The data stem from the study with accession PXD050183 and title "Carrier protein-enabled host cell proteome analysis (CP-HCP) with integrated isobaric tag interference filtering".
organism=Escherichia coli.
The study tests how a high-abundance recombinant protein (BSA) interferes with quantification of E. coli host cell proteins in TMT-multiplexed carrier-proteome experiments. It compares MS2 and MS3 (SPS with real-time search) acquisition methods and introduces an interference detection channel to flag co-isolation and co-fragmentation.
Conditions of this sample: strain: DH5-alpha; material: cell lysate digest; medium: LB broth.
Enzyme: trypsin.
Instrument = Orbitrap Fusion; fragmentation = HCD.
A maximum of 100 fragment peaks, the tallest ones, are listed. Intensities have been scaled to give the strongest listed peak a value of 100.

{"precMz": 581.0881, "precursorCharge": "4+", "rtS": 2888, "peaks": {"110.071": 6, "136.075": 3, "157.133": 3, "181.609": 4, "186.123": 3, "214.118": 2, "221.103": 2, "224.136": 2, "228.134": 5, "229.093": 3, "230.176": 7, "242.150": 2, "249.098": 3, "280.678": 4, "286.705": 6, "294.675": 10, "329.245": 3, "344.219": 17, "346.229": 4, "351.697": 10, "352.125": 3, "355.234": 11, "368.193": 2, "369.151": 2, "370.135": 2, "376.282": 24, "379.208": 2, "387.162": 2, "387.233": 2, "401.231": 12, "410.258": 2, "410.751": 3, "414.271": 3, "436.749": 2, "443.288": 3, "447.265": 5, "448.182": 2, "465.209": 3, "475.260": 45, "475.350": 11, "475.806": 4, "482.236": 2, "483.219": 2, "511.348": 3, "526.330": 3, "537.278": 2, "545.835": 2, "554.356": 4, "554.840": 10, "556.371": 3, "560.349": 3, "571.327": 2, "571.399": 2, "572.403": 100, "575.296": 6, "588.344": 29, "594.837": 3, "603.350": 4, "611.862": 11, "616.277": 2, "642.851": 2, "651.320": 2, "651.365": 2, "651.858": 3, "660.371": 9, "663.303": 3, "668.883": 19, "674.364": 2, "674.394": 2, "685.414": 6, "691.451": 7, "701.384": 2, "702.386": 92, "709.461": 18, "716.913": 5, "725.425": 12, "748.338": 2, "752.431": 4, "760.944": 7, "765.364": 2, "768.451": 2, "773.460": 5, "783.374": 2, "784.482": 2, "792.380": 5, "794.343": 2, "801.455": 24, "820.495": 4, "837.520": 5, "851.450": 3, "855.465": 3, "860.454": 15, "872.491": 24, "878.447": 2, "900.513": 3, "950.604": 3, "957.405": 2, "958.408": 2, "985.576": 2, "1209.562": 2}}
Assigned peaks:
376.28 → y(1)
475.35 → y(2)
572.40 → y(3)
286.71 → y(3)²⁺
709.46 → y(4)
355.23 → y(4)²⁺
837.52 → y(5)
950.60 → y(6)
475.81 → y(6)²⁺
526.33 → y(7)²⁺
554.84 → y(8)²⁺
611.86 → y(9)²⁺
668.88 → y(10)²⁺
725.43 → y(11)²⁺
760.94 → y(12)²⁺
344.22 → b(1)
475.26 → b(2)
588.34 → b(3)
702.39 → b(4)
801.46 → b(5)
872.49 → b(6)
985.58 → b(7)
691.45 → y(4)-H2O
820.50 → y(5)-NH3
410.75 → y(5)-NH3²⁺
545.84 → y(8)-H2O²⁺
603.35 → y(9)-NH3²⁺
660.37 → y(10)-NH3²⁺
716.91 → y(11)-NH3²⁺
752.43 → y(12)-NH3²⁺
855.47 → b(6)-NH3
447.27 → a(2)
560.35 → a(3)
674.39 → a(4)
773.46 → a(5)
186.12 → int(NV-CO)
214.12 → int(NV)
228.13 → int(IN)
229.09 → int(NN)
242.15 → int(LQ)
379.21 → int(LQH)
387.16 → int(NNGT)
110.07 → H immonium
Matches:
1. (tmt)-NMINVALNNGTLQHPVK(tmt) (very strong)
Elemental formula: C96[13C]8H175N27[15N]2O28S
Calculated monoisotopic mass: 2320.3091 Da
Error: +6.1 ppm
Explained intensity: 74%